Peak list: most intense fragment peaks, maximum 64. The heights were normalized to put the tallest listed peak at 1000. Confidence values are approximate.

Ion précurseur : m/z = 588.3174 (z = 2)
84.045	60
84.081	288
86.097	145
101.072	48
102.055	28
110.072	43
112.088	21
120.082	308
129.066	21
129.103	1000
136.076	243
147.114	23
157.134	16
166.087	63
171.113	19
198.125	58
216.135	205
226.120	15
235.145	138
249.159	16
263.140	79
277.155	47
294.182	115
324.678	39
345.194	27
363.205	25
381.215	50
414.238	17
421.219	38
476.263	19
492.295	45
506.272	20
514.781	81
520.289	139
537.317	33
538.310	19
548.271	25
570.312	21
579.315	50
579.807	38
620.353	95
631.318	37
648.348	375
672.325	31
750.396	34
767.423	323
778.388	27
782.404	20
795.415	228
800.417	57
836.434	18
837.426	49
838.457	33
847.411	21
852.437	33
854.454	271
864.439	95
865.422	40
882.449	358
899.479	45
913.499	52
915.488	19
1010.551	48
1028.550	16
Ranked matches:
* RYTVQFSKF: 0.99
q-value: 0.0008
Organism: Homo sapiens
Residues whose order the peaks leave open: R1-T3
Matched peaks: 166.087 [y1] | 294.182 [y2] | 381.215 [y3] | 421.219 [b3] | 520.289 [b4] | 648.348 [b5] | 324.678 [b5^2+] | 795.415 [b6] | 882.449 [b7] | 1010.551 [b8] | 277.155 [y2-NH3] | 363.205 [y3-H2O] | 631.318 [b5-NH3] | 778.388 [b6-NH3] | 864.439 [b7-H2O] | 865.422 [b7-NH3] | 492.295 [a4] | 620.353 [a5] | 767.423 [a6] | 854.454 [a7] | 579.315 [parent-H2O^2+] | 579.807 [parent-NH3^2+] | 84.045 [Q-NH3 immonium] | 84.081 [K-NH3 immonium] | 101.072 [Q immonium] | 112.088 [R-NH3 immonium] | 120.082 [F immonium] | 136.076 [Y immonium]

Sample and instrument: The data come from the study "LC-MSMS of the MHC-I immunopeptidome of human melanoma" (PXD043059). Sample from Homo sapiens. Sample details: extract: MHC class I immunoprecipitated peptides. Prep note: protease digestion skipped. Mass spectrometer used: orbitrap.